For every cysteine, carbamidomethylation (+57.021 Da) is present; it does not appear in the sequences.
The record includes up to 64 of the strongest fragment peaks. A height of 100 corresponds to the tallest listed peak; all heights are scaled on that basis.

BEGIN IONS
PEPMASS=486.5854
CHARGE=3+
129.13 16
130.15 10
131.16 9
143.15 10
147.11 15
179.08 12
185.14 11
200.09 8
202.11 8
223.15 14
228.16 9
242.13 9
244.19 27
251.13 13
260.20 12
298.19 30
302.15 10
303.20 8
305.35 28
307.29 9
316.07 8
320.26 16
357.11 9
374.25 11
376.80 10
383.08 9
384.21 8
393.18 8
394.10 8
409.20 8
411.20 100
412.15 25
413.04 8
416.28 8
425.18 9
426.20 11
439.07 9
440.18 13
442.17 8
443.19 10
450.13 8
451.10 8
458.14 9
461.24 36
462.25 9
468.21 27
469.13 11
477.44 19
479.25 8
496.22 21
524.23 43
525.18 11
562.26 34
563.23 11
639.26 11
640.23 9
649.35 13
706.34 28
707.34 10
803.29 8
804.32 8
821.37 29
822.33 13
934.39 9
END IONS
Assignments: 147.11: y1 +K, 260.20: y2 +L, 374.25: y3 +N, 461.24: y4 +S, 562.26: y5 +T, 649.35: y6 +S, 706.34: y7 +G, 821.37: y8 +D, 934.39: y9 +I, 468.21: y9^2+, 376.80: b6^2+, 242.13: y2-H2O, 316.07: y6-H2O^2+, 803.29: y8-H2O, 393.18: b3-H2O, 383.08: a3, 496.22: a4, 411.20: b3 or y8^2+, 524.23: b4 or y10^2+, 462.25: y4 isotope, 563.23: y5 isotope, 707.34: y7 isotope, 822.33: y8 isotope
Ranked matches:
1. LCHIIDGSTSNLK | high, 99%
Precursor error: -0.0 ppm
Precursor neutral mass: 1456.734 Da

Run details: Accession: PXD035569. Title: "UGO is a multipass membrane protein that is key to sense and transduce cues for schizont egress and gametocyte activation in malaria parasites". The sample is from Plasmodium berghei anka. Co-immunoprecipitation from purified gametocytes, on-bead trypsin digestion; nanoLC (Easy nLC1200) ESI-MS/MS on Orbitrap Fusion Lumos, data-dependent acquisition, MS1 at 120000 resolution, 3 s cycle. Sample conditions: strain: ANKA; material: purified gametocytes; extract: co-immunoprecipitation, on-bead trypsin digest. Instrument = Orbitrap Fusion Lumos. Fragment masses are of low resolution, good to about 0.5 m/z.